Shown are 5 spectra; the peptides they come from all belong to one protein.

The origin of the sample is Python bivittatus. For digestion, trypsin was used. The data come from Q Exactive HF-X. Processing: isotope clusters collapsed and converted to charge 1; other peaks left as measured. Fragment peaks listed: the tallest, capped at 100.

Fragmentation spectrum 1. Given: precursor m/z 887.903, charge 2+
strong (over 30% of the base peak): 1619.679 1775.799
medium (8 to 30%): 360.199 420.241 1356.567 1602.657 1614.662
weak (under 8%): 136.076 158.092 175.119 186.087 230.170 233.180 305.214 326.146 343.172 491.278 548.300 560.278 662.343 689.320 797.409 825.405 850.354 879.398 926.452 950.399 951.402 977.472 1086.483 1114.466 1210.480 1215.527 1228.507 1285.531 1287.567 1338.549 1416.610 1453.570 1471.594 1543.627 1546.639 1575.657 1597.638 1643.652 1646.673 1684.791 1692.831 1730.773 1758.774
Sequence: [+304.2071]-DAGNYTC[+57.0215]EAEGQR
Est. probability: 99%
Assigned peaks: 136.08 (Imm-Y), 158.09 (y1-NH3), 175.12 (y1), 305.21 (tag ion), 343.17 (y3-NH3), 360.20 (y3), 420.24 (b1), 491.28 (b2), 548.30 (b3), 560.28 (y5), 662.34 (b4), 689.32 (y6), 797.41 (a5), 825.41 (b5), 926.45 (b6), 950.40 (y8), 1086.48 (b7), 1210.48 (y10-NH3), 1215.53 (b8), 1338.55 (y12-NH3)

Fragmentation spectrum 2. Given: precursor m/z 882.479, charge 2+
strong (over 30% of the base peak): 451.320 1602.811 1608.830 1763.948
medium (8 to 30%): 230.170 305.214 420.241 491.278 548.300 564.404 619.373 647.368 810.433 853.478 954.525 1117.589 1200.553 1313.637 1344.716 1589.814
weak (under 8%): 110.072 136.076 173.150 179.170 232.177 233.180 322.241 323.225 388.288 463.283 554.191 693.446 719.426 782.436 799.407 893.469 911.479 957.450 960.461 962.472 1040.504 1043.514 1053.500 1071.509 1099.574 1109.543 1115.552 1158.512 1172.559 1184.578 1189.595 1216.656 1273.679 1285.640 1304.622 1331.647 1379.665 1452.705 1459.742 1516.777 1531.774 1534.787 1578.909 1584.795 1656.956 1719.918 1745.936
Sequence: [+304.2071]-DAGVYTC[+57.0215]EIK[+304.2071]
Est. probability: 99%
Assigned peaks: 136.08 (Imm-Y), 305.21 (tag ion), 420.24 (b1), 451.32 (y1), 463.28 (a2), 491.28 (b2), 548.30 (b3), 554.19 (internal YTC[+57.0215]E), 564.40 (y2), 619.37 (a4), 647.37 (b4), 693.45 (y3), 782.44 (a5), 810.43 (b5), 853.48 (y4), 893.47 (b6-H2O), 911.48 (b6), 954.53 (y5), 1043.51 (a7), 1053.50 (b7-H2O), 1071.51 (b7), 1099.57 (y6-H2O), 1117.59 (y6), 1172.56 (a8), 1200.55 (b8), 1216.66 (y7), 1273.68 (y8), 1285.64 (a9), 1313.64 (b9), 1344.72 (y9), 1763.95 (precursor)

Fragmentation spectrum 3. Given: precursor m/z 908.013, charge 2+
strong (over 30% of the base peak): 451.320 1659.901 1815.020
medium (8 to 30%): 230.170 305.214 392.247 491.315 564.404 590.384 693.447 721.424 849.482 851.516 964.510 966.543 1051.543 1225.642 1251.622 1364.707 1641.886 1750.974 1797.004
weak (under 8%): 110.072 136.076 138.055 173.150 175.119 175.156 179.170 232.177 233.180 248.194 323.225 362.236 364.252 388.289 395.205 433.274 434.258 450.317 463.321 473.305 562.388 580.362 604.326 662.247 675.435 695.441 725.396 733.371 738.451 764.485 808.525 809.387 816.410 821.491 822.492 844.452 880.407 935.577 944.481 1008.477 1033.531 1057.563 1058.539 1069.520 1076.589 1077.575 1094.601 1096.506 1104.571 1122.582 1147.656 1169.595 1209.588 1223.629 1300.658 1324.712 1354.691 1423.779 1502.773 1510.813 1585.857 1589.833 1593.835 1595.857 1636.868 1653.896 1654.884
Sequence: [+304.2071]-SVVMQDSAEIK[+304.2071]
Est. probability: 99%
Assigned peaks: 305.21 (tag ion), 364.25 (a1), 392.25 (b1), 451.32 (y1), 463.32 (a2), 473.31 (b2-H2O), 491.32 (b2), 562.39 (a3), 564.40 (y2), 590.38 (b3), 675.44 (y3-H2O), 693.45 (y3), 721.42 (b4), 764.49 (y4), 821.49 (a5), 849.48 (b5), 851.52 (y5), 964.51 (b6), 966.54 (y6), 1033.53 (b7-H2O), 1051.54 (b7), 1076.59 (y7-H2O), 1077.58 (y7-NH3), 1094.60 (y7), 1104.57 (b8-H2O), 1122.58 (b8), 1223.63 (a9), 1225.64 (y8), 1251.62 (b9), 1324.71 (y9), 1364.71 (b10), 1423.78 (y10), 1815.02 (precursor)

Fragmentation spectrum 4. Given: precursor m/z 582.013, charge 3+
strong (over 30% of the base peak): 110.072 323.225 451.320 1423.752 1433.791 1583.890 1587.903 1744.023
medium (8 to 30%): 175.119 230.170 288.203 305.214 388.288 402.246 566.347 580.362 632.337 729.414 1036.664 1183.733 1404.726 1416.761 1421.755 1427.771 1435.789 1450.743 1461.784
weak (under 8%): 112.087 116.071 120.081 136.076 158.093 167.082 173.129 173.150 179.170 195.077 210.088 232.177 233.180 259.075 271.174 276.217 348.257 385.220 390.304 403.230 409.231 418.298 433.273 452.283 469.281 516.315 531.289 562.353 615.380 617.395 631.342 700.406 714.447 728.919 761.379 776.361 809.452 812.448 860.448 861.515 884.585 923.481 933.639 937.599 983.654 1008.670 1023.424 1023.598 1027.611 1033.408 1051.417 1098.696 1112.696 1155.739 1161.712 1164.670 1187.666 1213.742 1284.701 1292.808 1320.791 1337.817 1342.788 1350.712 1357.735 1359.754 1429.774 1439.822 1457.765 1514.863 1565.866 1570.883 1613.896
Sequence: [+304.2071]-FK[+304.2071]VETEGGIR
Est. probability: 99%
Assigned peaks: 112.09 (Imm-R-NH3), 120.08 (Imm-F), 158.09 (y1-NH3), 175.12 (y1), 271.17 (y2-NH3), 288.20 (y2), 305.21 (tag ion), 385.22 (y4-NH3), 402.25 (y4), 452.28 (b1), 531.29 (y5), 632.34 (y6), 700.41 (b7²⁺), 728.92 (b8²⁺), 761.38 (y7), 860.45 (y8), 884.59 (b2), 983.65 (b3), 1112.70 (b4), 1213.74 (b5), 1342.79 (b6), 1744.02 (precursor)

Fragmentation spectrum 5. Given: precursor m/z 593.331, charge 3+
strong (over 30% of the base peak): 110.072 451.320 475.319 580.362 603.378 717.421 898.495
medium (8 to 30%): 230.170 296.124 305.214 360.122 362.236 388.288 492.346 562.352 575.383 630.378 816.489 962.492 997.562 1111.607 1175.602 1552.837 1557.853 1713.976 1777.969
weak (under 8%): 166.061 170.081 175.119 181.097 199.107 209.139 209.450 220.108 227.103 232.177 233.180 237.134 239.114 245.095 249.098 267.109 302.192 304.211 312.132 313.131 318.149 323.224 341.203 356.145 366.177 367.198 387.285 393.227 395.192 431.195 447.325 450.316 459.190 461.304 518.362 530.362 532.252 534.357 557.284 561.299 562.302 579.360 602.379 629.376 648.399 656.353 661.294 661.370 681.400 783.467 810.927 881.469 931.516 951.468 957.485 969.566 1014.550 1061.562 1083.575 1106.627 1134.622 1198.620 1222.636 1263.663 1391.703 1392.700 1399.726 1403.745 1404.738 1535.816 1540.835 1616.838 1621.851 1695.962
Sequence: [+304.2071]-GLQPM[+15.9949]DVHEK[+304.2071]
Est. probability: 99%
Assigned peaks: 110.07 (Imm-H), 209.14 (internal VH-CO), 237.13 (internal VH), 239.11 (internal HE-CO), 245.10 (internal PM[+15.9949]), 249.10 (internal HE-H2O), 267.11 (internal HE), 305.21 (tag ion), 360.12 (internal PM[+15.9949]D), 362.24 (b1), 366.18 (internal VHE), 447.33 (a2), 451.32 (y1), 459.19 (internal PM[+15.9949]DV), 475.32 (b2), 562.35 (y2-H2O), 575.38 (a3), 580.36 (y2), 603.38 (b3), 717.42 (y3), 783.47 (b5-CH4SO), 816.49 (y4), 898.50 (b6-CH4SO), 931.52 (y5), 962.49 (b6), 997.56 (b7-CH4SO), 1014.55 (y6-CH4SO), 1061.56 (b7), 1111.61 (y7-CH4SO), 1134.62 (b8-CH4SO), 1175.60 (y7), 1198.62 (b8), 1263.66 (b9-CH4SO), 1399.73 (y9-NH3), 1777.97 (precursor)

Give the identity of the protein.
non-specific serine/threonine protein kinase (LOC103055966, A0A9F2RC33).